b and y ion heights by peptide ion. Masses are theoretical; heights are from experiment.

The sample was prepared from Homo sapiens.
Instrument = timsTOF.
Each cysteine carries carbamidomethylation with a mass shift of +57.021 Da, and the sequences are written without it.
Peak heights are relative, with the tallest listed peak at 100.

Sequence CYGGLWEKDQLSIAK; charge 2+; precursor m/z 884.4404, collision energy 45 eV
418.266; 84 [y4]
438.144; 100 [b4]
551.228; 31 [b5]
737.308; 99 [b6]
1031.573; 53 [y9]

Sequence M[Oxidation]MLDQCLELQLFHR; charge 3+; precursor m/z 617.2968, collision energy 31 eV
279.083; 100 [b2]
312.178; 32 [y2]
392.167; 12 [b3]
407.240; 65 [y6^2+]
459.246; 92 [y3]
507.194; 56 [b4]
528.303; 32 [y8^2+]
572.330; 58 [y4]
635.253; 60 [b5]
672.348; 49 [y10^2+]
700.389; 80 [y5]
795.283; 51 [b6]
813.473; 70 [y6]
942.516; 57 [y7]

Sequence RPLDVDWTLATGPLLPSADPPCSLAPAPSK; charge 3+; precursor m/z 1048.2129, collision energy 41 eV
331.198; 85 [y3]
499.287; 53 [y5]
562.792; 88 [y11^2+]
747.867; 80 [y15^2+]
916.999; 100 [b17^2+]
1124.577; 45 [y11]
1268.663; 84 [b11]

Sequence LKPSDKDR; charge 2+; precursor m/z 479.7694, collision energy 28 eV
242.186; 56 [b2]
418.241; 48 [y3]
533.268; 33 [y4]
620.300; 38 [y5]
717.353; 100 [y6]

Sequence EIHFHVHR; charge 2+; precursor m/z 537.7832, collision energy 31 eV
312.178; 33 [y2]
380.193; 47 [b3]
411.246; 100 [y3]
527.261; 22 [b4]
548.305; 60 [y4]
664.320; 26 [b5]
695.374; 65 [y5]
832.432; 10 [y6]
900.448; 18 [b7]

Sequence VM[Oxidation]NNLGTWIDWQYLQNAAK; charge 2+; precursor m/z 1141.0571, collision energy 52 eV
475.197; 100 [b4]
531.289; 92 [y5]
588.281; 64 [b5]
644.373; 42 [y6]
807.436; 68 [y7]
1160.541; 68 [b10]
1236.601; 53 [y10]
1346.620; 11 [b11]
1349.685; 45 [y11]

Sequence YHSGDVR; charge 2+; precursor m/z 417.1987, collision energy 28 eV
274.187; 68 [y2]
301.130; 64 [b2]
446.236; 47 [y4]
533.268; 100 [y5]
560.210; 47 [b5]
659.278; 51 [b6]
670.327; 28 [y6]

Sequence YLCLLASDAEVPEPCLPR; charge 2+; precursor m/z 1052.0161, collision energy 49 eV
272.172; 82 [y2]
385.256; 91 [y3]
437.185; 46 [b3]
550.269; 100 [b4]
642.339; 45 [y5]
663.353; 51 [b5]
734.391; 44 [b6]
821.423; 47 [b7]
868.435; 84 [y7]
936.450; 57 [b8]
967.503; 64 [y8]
1007.487; 32 [b9]
1096.546; 19 [y9]
1136.529; 61 [b10]
1167.583; 65 [y10]
1235.598; 9 [b11]
1282.610; 22 [y11]
1369.642; 43 [y12]
1440.679; 53 [y13]

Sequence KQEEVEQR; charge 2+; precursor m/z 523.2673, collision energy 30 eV
257.161; 88 [b2]
432.220; 21 [y3]
515.246; 40 [b4]
531.289; 100 [y4]
614.314; 28 [b5]
660.331; 69 [y5]
789.374; 52 [y6]
917.432; 64 [y7]

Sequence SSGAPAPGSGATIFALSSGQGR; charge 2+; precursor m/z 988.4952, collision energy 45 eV
303.130; 79 [b4]
400.183; 30 [b5]
471.220; 100 [b6]
504.252; 30 [y5]
568.273; 35 [b7]
591.284; 12 [y6]
625.294; 20 [b8]
704.369; 36 [y7]
769.348; 16 [b10]
775.406; 38 [y8]
840.385; 13 [b11]
922.474; 35 [y9]
941.432; 33 [b12]
1035.558; 50 [y10]
1054.516; 31 [b13]
1201.585; 31 [b14]
1207.643; 24 [y12]
1264.664; 34 [y13]
1385.706; 42 [b16]
1505.771; 31 [y16]

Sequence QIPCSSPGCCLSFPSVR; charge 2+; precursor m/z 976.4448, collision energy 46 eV
458.272; 75 [y4]
499.233; 66 [b4]
605.341; 100 [y5]
673.297; 61 [b6]
692.373; 72 [y6]
1182.539; 45 [y10]
1279.592; 36 [y11]

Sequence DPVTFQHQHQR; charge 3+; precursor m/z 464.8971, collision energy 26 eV
284.651; 46 [y4^2+]
303.178; 44 [y2]
353.181; 33 [y5^2+]
413.198; 35 [b7^2+]
417.210; 30 [y6^2+]
440.236; 30 [y3]
490.744; 49 [y7^2+]
541.268; 100 [y8^2+]
568.295; 32 [y4]
590.802; 21 [y9^2+]
639.329; 44 [y10^2+]
688.330; 24 [b6]
705.354; 40 [y5]
833.413; 27 [y6]
980.481; 9 [y7]

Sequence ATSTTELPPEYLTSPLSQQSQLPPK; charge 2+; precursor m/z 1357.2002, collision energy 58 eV
454.302; 45 [y4]
591.262; 100 [b6]
704.346; 60 [b7]
797.452; 56 [y7]
898.452; 32 [b9]